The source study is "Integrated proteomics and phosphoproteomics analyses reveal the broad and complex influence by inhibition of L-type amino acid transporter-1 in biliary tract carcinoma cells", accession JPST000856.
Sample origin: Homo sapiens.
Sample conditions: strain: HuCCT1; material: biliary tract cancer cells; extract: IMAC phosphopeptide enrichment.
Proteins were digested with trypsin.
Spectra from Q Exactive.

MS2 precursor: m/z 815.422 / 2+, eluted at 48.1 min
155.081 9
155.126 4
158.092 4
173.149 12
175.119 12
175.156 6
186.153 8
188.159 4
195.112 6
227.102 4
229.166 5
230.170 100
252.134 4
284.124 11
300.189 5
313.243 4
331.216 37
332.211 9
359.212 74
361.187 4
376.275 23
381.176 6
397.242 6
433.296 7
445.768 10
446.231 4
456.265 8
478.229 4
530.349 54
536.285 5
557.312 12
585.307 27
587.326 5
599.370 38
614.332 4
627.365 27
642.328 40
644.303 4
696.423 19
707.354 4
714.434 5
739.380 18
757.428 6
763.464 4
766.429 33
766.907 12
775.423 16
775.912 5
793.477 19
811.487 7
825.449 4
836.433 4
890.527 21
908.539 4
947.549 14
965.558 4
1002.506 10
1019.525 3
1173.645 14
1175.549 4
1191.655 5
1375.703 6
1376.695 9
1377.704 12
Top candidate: [TMT6plex]-EPEGPPPS[Phospho]PGK[TMT6plex]
Reliability: 99%
Close rivals: -
Matched intensity: 74%
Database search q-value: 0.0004
Protein: Forkhead box protein L2 (FOXL2, P58012)
Taxon: Homo sapiens
Order not fixed by the main ion series: P7-S8
Interpreted peaks:
155.08	int(GP)
195.11	int(PP)
227.10	int(PE)
230.17	whole tag
252.13	int(GPP)
284.12	int(PEG)
331.22	a1+
359.21	b1+
376.28	y1+
381.18	int(PEGP)
397.24	y6-H3PO4++
433.30	y2+
445.77	y7-H3PO4++
446.23	y6++
456.27	b2+
478.23	int(PEGPP)
530.35	y3+
557.31	a3+
585.31	b3+
587.33	y10-H3PO4++
599.37	y4-H3PO4+
614.33	a4+
642.33	b4+
696.42	y5-H3PO4+
739.38	b5+
766.43	parent-H3PO4++
793.48	y6-H3PO4+
836.43	b6+
890.53	y7-H3PO4+
947.55	y8-H3PO4+
1002.51	b8-H3PO4+
1173.65	y10-H3PO4+